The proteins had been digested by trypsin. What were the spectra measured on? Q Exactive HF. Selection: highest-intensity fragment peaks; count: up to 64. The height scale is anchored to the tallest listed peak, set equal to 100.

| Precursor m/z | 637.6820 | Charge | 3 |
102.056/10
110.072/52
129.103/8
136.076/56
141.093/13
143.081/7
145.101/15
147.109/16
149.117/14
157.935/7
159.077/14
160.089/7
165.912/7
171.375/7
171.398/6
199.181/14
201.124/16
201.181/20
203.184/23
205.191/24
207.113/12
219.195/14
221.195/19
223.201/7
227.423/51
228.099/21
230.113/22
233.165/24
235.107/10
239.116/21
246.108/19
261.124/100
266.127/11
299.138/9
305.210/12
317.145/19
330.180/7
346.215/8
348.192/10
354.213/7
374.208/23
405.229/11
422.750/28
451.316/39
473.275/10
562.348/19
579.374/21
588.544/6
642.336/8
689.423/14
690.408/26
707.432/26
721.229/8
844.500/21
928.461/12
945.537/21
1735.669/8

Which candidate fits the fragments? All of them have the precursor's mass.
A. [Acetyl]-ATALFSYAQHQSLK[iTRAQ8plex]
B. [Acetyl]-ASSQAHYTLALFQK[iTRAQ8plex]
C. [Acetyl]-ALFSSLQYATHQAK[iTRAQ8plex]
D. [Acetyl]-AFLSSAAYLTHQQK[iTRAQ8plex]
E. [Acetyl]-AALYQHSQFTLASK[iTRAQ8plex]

The answer is D. Compare the matched b and y ions: 1 for A, 2 for B, 2 for C, 9 for D and 1 for E.

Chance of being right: 99%
Ion assignments: 110.072 Imm-H, 136.076 Imm-Y, 143.081 internal AA, 159.077 internal SA, 201.124 internal LS, 207.113 internal AY-CO, 228.099 internal SSA-H2O, 230.113 internal SAA, 235.107 internal AY, 239.116 internal TH, 246.108 internal SSA, 261.124 b_2, 266.127 internal HQ, 305.210 tag ion, 317.145 internal SSAA, 330.180 internal FLS-H2O, 346.215 a_3, 348.192 internal FLS, 374.208 b_3, 422.750 y_4(2+), 451.316 y_1, 473.275 y_5(2+), 562.348 y_2-NH3, 579.374 y_2, 689.423 y_3-H2O, 690.408 y_3-NH3, 707.432 y_3, 844.500 y_4, 945.537 y_5